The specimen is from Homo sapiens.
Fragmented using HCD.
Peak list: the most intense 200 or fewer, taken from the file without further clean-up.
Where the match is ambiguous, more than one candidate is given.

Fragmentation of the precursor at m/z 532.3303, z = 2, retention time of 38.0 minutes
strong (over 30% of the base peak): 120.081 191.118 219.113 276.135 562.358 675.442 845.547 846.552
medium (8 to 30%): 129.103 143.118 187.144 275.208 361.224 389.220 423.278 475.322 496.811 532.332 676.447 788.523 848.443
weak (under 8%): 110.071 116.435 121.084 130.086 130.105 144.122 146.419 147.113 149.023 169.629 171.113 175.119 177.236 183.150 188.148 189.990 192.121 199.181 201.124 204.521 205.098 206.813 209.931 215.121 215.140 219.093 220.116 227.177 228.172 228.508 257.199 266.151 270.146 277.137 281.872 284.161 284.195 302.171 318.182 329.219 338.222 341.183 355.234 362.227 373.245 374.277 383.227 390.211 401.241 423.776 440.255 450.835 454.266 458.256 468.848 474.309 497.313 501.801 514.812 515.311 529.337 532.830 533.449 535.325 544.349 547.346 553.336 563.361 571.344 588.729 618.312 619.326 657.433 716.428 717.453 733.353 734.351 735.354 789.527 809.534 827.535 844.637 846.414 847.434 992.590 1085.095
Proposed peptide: AFGIISTVKK
Confidence: 99%
Share of listed intensity explained: 85%
Taxon: Homo sapiens
Precursor neutral mass: 1062.646 Da
Residues whose order the peaks leave open: none
Peak identities: 120.081 F immonium, 121.084 F immonium iso1, 129.103 y1-H2O, 130.086 y1-NH3, 130.105 y1-H2O iso1, 143.118 internal GI-CO, 144.122 internal GI-CO iso1, 147.113 y1, 171.113 internal GI, 191.118 a2, 192.121 a2 iso1, 199.181 internal II-CO, 201.124 internal IS, 205.098 internal FG, 219.113 b2, 220.116 b2 iso1, 227.177 internal II, 228.172 internal VK, 257.199 y2-H2O, 275.208 y2, 276.135 b3, 277.137 b3 iso1, 284.161 internal IST-H2O, 284.195 internal GII, 302.171 internal IST, 318.182 internal FGI, 329.219 y6-H2O^2, 338.222 y6^2, 361.224 a4, 362.227 a4 iso1, 374.277 y3, 389.220 b4, 401.241 internal ISTV, 423.278 y8^2, 423.776 y8^2 iso1, 475.322 y4, 496.811 y9^2, 497.313 y9^2 iso1, 532.332 precursor^2, 532.830 precursor^2 iso1, 544.349 y5-H2O, 562.358 y5, 563.361 y5 iso1, 657.433 y6-H2O, 675.442 y6, 676.447 y6 iso1, 788.523 y7, 789.527 y7 iso1, 827.535 y8-H2O, 845.547 y8, 846.552 y8 iso1